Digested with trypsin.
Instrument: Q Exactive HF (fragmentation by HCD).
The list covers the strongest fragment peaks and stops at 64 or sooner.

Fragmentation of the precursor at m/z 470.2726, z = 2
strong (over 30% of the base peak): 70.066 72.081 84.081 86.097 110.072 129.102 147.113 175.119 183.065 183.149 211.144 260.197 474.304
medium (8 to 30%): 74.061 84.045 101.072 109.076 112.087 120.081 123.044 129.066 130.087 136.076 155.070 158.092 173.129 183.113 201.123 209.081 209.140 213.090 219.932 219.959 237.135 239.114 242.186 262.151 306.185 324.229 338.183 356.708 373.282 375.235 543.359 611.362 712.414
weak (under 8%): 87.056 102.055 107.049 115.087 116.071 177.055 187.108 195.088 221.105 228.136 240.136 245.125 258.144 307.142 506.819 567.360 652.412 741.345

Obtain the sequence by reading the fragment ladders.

The neutral mass calculated from the precursor m/z 470.2726 and charge 2+ is 938.531 Da.

From a start of water plus a proton (19.018), the y ions read from the C-terminal end:
y1 175.119: +156.101 = R
y2 262.151: +87.032 = S
y3 375.235: +113.084 = L/I
y4 474.304: +99.069 = V
y5 611.362: +137.058 = H
y6 712.414: +101.052 = T
Beyond the last y ion, up to the whole peptide (MH+): 227.12 = a gap that fits A + R, or L/I + N, or Q + V (order open)

The b ladder begins at 1.007 (a proton) and is read from the N-terminus:
b? 129.066: +128.059 = a gap that fits Q, or A + G (order open)
b? 228.136: +99.070 = V

Together the steps give [128.059]VTHVLSR, with each open stretch written as its mass. Any L could be I.

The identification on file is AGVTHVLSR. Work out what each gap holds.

AG accounts for the 128.059 gap (calc. 128.059).
Total: 938.530 Da calculated, 938.531 Da from the precursor.

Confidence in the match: 0.99
Ions assigned: Imm-V = 72.081; Imm-L/I = 86.097; Imm-H = 110.072; y_4 = 474.304; y_1 = 175.119; y_3 = 375.235; y_5(2+) = 306.185; y_5 = 611.362; y_6 = 712.414; y_6(2+) = 356.708; internal-VTH = 338.183; b_2 = 129.066; Imm-T = 74.061; Imm-R-17 = 112.087; a_2 = 101.072; y_2 = 262.151; y_1-17 = 158.092; y_2-17 = 245.125; internal-GVT-18 = 240.136; b_3 = 228.136; internal-GVT = 258.144